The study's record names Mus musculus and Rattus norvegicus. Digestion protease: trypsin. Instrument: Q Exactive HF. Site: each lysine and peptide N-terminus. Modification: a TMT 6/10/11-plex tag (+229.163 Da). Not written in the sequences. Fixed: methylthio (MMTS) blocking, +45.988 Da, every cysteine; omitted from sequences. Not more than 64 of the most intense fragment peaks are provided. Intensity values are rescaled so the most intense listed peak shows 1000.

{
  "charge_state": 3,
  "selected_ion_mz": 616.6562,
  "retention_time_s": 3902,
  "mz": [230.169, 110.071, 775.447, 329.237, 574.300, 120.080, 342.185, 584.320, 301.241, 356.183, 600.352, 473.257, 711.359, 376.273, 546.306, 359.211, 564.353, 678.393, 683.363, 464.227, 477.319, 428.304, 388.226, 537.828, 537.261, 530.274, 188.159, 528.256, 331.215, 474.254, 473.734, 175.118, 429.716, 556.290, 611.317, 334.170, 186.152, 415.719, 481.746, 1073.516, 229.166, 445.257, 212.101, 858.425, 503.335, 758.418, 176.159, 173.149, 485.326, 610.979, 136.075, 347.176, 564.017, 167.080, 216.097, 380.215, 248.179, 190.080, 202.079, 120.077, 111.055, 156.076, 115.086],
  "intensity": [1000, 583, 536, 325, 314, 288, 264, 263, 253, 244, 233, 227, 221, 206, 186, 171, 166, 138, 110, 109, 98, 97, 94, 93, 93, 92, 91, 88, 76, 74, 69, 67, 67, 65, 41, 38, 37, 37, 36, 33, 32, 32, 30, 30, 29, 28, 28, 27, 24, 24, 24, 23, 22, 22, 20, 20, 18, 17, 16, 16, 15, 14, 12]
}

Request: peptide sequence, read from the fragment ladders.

The 3+ precursor at m/z 616.6562 corresponds to a neutral mass of 1846.947 Da.

Reading the y ions from the C-terminus, with water plus a proton (19.018) as the start:
y1 376.273: +357.255 = K(+229.16)
y2 477.319: +101.046 = T
y3 564.353: +87.034 = S
y4 678.393: +114.040 = N
y5 775.447: +97.054 = P
Whole peptide (MH+) minus the last y ion: 1072.51 = an open gap

b series, N-terminal residue first, counted from a proton (1.007):
b1 359.211: +358.204 = E with the terminal +229.16
b2 473.257: +114.046 = N
b3 574.300: +101.043 = T
b4 711.359: +137.059 = H
b5 858.425: +147.066 = F
b7 1073.516: +215.091 = possibly N + T, or Q + S (order not shown)

Partial sequence: ENTHF<215.091>PNSTK.

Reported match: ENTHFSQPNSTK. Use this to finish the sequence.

215.091 = SQ (calculated 215.091)
The whole peptide comes to 1846.958 Da, against 1846.947 measured.

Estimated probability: 99%
Explained peaks:
y1 376.273
y2 477.319
y3 564.353
y4 678.393
y5 775.447
y5^2 388.226
b1 359.211
b2 473.257
b3 574.300
b4 711.359
b4^2 356.183
b5 858.425
b5^2 429.716
b7 1073.516
b7^2 537.261
y5-NH3 758.418
b3-H2O 556.290
b4-H2O^2 347.176
b6-H2O^2 464.227
b7-H2O^2 528.256
a1 331.215
a2 445.257
a3 546.306
a4 683.363
parent-NH3^3 610.979
int NS 202.079
int PN 212.101
int NT 216.097
immonium H 110.071
immonium F 120.080
cleaved tag 230.169
parent-NH3^3 M+1 611.317